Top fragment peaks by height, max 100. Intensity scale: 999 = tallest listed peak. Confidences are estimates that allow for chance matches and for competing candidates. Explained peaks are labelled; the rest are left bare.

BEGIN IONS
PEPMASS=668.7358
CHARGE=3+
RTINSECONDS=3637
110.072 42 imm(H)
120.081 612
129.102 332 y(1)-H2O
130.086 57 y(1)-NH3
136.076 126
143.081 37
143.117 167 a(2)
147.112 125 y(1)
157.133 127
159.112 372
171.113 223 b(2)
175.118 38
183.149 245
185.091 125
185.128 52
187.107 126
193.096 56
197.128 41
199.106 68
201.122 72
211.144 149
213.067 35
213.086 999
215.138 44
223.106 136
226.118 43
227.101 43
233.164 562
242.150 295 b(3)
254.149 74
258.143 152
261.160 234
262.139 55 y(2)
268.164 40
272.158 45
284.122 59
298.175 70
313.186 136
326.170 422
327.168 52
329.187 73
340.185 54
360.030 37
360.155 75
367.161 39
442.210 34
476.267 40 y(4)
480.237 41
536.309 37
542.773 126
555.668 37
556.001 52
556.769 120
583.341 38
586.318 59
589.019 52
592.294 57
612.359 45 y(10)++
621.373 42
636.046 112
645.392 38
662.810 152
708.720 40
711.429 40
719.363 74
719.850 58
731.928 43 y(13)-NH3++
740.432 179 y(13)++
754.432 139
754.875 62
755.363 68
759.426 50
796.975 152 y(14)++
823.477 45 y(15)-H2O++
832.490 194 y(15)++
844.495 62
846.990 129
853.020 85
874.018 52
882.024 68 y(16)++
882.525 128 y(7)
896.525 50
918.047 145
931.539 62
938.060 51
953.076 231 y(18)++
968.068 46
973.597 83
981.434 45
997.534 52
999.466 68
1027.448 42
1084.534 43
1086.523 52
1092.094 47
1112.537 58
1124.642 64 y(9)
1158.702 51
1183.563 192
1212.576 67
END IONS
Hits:
  VAAVALGAKVLERHITLDK, probability 99%
Precursor error: -1.8 ppm
Intensity explained: 22%
Bond coverage: 12 of 18
Protein: N-acetylneuraminate-9-phosphate synthase (NANS, Q9NR45)
Organism: Homo sapiens
Order taken from the database: G7-K9, L11-E12, R13-I15, T16-L17

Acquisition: Organism of origin: Homo sapiens. Peptides were fragmented with HCD.